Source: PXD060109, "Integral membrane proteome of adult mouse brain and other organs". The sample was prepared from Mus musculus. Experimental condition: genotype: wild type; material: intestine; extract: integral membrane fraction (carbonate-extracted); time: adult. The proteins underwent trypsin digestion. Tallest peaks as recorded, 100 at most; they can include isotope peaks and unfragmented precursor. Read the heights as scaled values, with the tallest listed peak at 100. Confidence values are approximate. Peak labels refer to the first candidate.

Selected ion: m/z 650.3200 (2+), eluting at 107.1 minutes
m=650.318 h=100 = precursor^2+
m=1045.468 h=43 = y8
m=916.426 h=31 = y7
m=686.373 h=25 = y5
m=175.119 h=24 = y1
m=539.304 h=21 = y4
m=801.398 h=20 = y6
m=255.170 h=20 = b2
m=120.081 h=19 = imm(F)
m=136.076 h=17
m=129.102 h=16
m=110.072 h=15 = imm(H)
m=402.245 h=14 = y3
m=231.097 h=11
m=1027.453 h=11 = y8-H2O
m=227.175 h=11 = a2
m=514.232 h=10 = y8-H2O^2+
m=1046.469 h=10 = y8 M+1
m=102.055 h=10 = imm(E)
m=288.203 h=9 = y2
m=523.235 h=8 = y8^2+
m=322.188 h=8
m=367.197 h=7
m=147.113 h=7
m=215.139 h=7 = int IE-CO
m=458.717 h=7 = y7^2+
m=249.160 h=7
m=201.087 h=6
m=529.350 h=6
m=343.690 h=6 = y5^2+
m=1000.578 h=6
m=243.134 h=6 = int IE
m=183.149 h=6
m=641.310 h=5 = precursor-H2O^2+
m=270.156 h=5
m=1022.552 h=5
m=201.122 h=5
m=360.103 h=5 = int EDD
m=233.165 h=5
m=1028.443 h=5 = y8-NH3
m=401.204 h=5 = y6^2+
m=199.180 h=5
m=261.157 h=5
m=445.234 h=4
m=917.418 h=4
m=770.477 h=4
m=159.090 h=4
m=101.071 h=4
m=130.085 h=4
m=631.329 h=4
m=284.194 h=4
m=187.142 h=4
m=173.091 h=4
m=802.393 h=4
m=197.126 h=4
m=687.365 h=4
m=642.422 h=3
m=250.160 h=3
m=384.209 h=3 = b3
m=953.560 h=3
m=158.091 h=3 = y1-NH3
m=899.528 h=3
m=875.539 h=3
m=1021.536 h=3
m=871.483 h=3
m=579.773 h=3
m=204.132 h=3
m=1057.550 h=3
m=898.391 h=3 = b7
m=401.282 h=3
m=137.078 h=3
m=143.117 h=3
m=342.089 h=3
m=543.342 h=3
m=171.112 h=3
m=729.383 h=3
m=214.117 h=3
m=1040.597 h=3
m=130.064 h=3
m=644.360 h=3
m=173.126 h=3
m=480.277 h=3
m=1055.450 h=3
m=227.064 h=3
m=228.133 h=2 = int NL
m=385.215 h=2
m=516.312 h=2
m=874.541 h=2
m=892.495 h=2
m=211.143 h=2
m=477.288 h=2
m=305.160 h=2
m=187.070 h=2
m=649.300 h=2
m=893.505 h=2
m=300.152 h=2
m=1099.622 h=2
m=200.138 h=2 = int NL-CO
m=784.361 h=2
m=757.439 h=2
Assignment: [+27.9949]-LIEDDFHNLR
Conf.: 0.85
Formula: C57H86N16O19
Explained intensity: 62%
Bonds covered: 8 of 9
From protein: Mucin-13 (Muc13, P19467)
Position in protein: 522-531
Residues whose order the peaks leave open: L1-I2